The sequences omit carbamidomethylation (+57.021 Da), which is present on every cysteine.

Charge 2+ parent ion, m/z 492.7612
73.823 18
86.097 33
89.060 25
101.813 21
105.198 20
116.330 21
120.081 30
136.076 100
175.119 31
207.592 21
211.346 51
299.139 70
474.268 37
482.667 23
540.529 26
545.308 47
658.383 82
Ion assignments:
immonium L/I	86.097
immonium Y	136.076
y(1)	175.119
a(2)	299.139
y(4)	474.268
y(5)	545.308
y(6)	658.383
Proposed sequence: YYIAAVER
Confidence: firm, 99%
Calculated mass: 983.5076 Da | Matched intensity: 61% | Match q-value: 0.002 | Protein's organism: Stylophora pistillata | Observed mass: 983.508 Da | Stretches of unproven order: A5-E7

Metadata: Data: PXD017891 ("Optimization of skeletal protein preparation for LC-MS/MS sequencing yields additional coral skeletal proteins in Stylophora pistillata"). The sample was obtained from Stylophora pistillata. The sample: material: skeleton organic matrix; extract: water-insoluble organic matrix (ISOM). Proteolysis: trypsin. The instrument used was Orbitrap Fusion Lumos.